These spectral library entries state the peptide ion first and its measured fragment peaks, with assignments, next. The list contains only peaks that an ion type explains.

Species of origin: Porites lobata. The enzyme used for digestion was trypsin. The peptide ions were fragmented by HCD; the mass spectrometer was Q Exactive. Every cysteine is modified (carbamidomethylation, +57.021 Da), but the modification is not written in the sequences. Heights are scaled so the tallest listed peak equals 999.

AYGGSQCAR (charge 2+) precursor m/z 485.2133
84.045 = 28 Q-NH3 immonium;
101.071 = 16 Q immonium;
112.087 = 13 R-NH3 immonium;
136.076 = 820 Y immonium;
175.119 = 73 y1;
193.097 = 17 int. YG-CO;
207.113 = 999 a2;
221.092 = 49 int. YG;
235.108 = 177 b2;
246.156 = 31 y2;
278.114 = 18 int. YGG;
292.129 = 20 b3;
302.137 = 18 y5-H2O^2+;
311.142 = 22 y5^2+;
359.158 = 23 y7-H2O^2+;
389.161 = 13 y3-NH3;
406.187 = 62 y3;
440.691 = 18 y8-H2O^2+;
449.694 = 38 y8^2+;
534.244 = 42 y4;
621.278 = 56 y5;
678.298 = 110 y6;
717.308 = 16 y7-H2O;
718.295 = 25 y7-NH3;
735.320 = 642 y7
Assignment confidence: almost certain, 99%

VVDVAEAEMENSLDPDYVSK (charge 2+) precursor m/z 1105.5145
171.113 = 48 int. VA;
171.149 = 94 a2;
187.108 = 77 int. VS;
199.144 = 89 b2;
201.087 = 74 int. AE;
215.103 = 94 int. VD;
234.145 = 264 y2;
272.124 = 54 int. AEA;
286.140 = 79 int. DVA;
300.155 = 82 int. VAE;
314.171 = 475 b3;
333.213 = 164 y3;
376.151 = 88 int. PDY;
385.208 = 196 int. VDVA;
385.245 = 96 a4;
413.240 = 81 b4;
415.182 = 85 int. DVAE;
475.219 = 65 int. PDYV;
484.276 = 84 b5;
496.277 = 157 y4;
613.320 = 89 b6;
684.357 = 84 b7;
708.356 = 999 y6;
813.398 = 125 b8;
823.383 = 210 y7;
936.468 = 66 y8;
1023.500 = 84 y9;
1137.543 = 142 y10;
1266.585 = 137 y11;
1397.626 = 174 y12;
1526.667 = 124 y13;
1597.705 = 125 y14;
1726.744 = 72 y15;
1797.783 = 75 y16
Assignment confidence: almost certain, 99%

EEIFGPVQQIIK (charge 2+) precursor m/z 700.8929
102.055 = 65 a1;
120.081 = 525 F immonium;
127.087 = 23 int. GP-CO;
129.102 = 43 y1-H2O;
130.086 = 86 y1-NH3;
147.113 = 145 y1;
155.082 = 22 int. GP;
169.133 = 72 int. PV-CO;
197.128 = 31 int. PV;
205.097 = 37 int. FG;
215.139 = 21 int. EI-CO;
231.097 = 232 a2;
233.165 = 141 int. IF-CO;
241.082 = 248 b2-H2O;
243.134 = 27 int. EI;
257.124 = 30 int. QQ;
259.092 = 999 b2;
260.197 = 88 y2;
261.160 = 63 int. IF;
318.182 = 28 int. IFG;
325.187 = 60 int. PVQ;
354.166 = 222 b3-H2O;
370.208 = 20 int. QQI;
372.176 = 198 b3;
373.281 = 46 y3;
382.208 = 29 int. GPVQ;
413.263 = 206 y7^2+;
441.774 = 95 y8^2+;
453.246 = 52 int. PVQQ;
484.313 = 26 y4-NH3;
501.235 = 31 b4-H2O;
501.338 = 79 y4;
515.307 = 65 y9^2+;
519.245 = 19 b4;
566.329 = 56 int. PVQQI;
612.372 = 25 y5-NH3;
629.397 = 120 y5;
679.413 = 25 int. PVQQII;
728.466 = 36 y6;
825.518 = 372 y7;
882.540 = 720 y8;
1029.608 = 470 y9;
1142.694 = 65 y10
Assignment confidence: almost certain, 99%

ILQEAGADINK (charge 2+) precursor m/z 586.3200
84.045 = 114 E-H2O immonium;
84.081 = 65 K-NH3 immonium;
86.097 = 999 L/I immonium;
101.071 = 339 Q immonium;
129.102 = 151 y1-H2O;
130.086 = 42 y1-NH3;
147.113 = 119 y1;
199.180 = 635 a2;
201.087 = 22 int. EA;
227.175 = 265 b2;
230.113 = 40 int. QE-CO;
240.098 = 41 int. QE-H2O;
242.150 = 130 int. LQ;
244.093 = 53 int. GAD;
244.129 = 35 y2-NH3;
258.108 = 102 int. QE;
261.156 = 225 y2;
311.135 = 25 int. QEA-H2O;
315.130 = 37 int. AGAD;
329.146 = 49 int. QEA;
344.685 = 46 y7^2+;
355.233 = 106 b3;
357.176 = 24 int. GADI;
371.192 = 42 int. LQE;
374.240 = 129 y3;
442.230 = 35 int. LQEA;
464.230 = 359 y9-H2O^2+;
473.235 = 36 y9^2+;
489.267 = 109 y4;
560.303 = 61 y5;
617.325 = 265 y6;
688.362 = 238 y7;
799.398 = 59 y8-H2O;
817.404 = 279 y8;
927.450 = 38 y9-H2O;
928.436 = 210 y9-NH3;
945.462 = 122 y9;
1058.546 = 42 y10
Assignment confidence: almost certain, 99%